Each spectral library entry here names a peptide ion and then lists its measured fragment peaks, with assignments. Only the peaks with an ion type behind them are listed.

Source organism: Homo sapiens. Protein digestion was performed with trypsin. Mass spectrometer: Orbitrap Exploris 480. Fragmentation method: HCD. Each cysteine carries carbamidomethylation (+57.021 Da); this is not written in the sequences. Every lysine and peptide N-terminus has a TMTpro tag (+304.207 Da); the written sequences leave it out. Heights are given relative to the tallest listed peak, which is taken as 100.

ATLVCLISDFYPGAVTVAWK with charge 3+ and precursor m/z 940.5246
* 120.081;87 F immonium
* 136.076;35 Y immonium
* 155.081;23 PG internal
* 159.091;23 W immonium
* 201.123;17 IS internal
* 226.118;40 PGA internal
* 263.103;12 DF internal
* 305.214;38 tag ion
* 325.186;30 PGAV internal
* 376.252;12 b1
* 445.770;12 y5-18(2+)
* 451.319;100 y1
* 477.299;12 b2
* 590.382;32 b3
* 616.866;10 y9(2+)
* 637.398;79 y2
* 689.450;66 b4
* 708.436;76 y3
* 807.503;32 y4
* 849.480;72 b5
* 908.553;35 y5
* 962.566;64 b6
* 1007.622;14 y6
* 1075.648;24 b7
* 1162.682;11 b8
* 1232.731;59 y9
* 1277.708;32 b9
* 1424.775;16 b10
Estimated probability: 99%

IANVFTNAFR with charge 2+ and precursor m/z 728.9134
* 120.081;89 F immonium
* 158.092;22 y1-17
* 175.119;77 y1
* 305.160;17 y2-17
* 305.214;65 tag ion
* 390.303;42 a1
* 418.298;73 b1
* 489.335;28 b2
* 490.240;19 y4-17
* 603.378;63 b3
* 702.446;65 b4
* 755.383;22 y6
* 849.513;34 b5
* 968.491;29 y8
* 1039.531;100 y9
Estimated probability: 99%

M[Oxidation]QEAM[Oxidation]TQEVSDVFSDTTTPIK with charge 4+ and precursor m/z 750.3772
* 120.081;31 F immonium
* 183.149;17 PI-28 internal
* 187.107;3 VS internal
* 203.066;5 SD internal
* 211.144;3 PI internal
* 212.103;3 TQ-18 internal
* 230.113;11 TQ internal
* 258.108;8 QE internal
* 302.134;9 VSD internal
* 305.214;10 tag ion
* 331.231;24 y3(2+)
* 350.134;4 FSD internal
* 359.155;8 TQE internal
* 381.755;5 y4(2+)
* 451.319;75 y1
* 452.249;16 b1
* 564.403;24 y2
* 580.307;9 b2
* 645.352;5 b3-64
* 661.456;100 y3
* 709.350;23 b3
* 716.388;6 b4-64
* 762.503;15 y4
* 780.387;38 b4
* 863.424;7 b5-64
* 863.546;4 y5
* 927.421;17 b5
* 1028.465;6 b6
* 1156.522;3 b7
* 1285.569;3 b8
Estimated probability: 99%

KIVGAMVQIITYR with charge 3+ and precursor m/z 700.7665
* 136.075;78 Y immonium
* 175.119;100 y1
* 228.134;23 VGA internal
* 305.214;79 tag ion
* 338.182;24 y2
* 369.261;35 b1(2+)
* 425.803;39 b2(2+)
* 475.337;36 b3(2+)
* 503.847;18 b4(2+)
* 604.885;34 b6(2+)
* 718.451;64 b8(2+)
* 774.989;21 b9(2+)
* 1151.620;91 y10
* 1250.691;63 y11
* 1363.774;63 y12
Estimated probability: 99%

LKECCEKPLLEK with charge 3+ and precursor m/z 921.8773
* 305.213;38 tag ion
* 390.303;6 a1
* 418.297;17 b1
* 451.319;42 y1
* 562.351;5 y2-18
* 580.361;30 y2
* 668.444;10 y6(2+)
* 693.444;31 y3
* 714.876;5 b6(2+)
* 806.527;8 y4
* 850.598;17 b2
* 892.993;4 y9(2+)
* 903.581;100 y5
* 915.874;5 prec-18(3+)
* 931.025;68 b7(2+)
* 957.516;5 y10(2+)
* 979.550;6 b8(2+)
* 979.642;15 b3
* 1036.094;23 b9(2+)
* 1092.637;18 b10(2+)
* 1157.158;24 b11(2+)
* 1173.670;5 y11(2+)
* 1299.702;4 b5
* 1335.883;7 y6
* 1400.748;7 a6
* 1428.743;21 b6
* 1861.046;5 b7
Estimated probability: 99%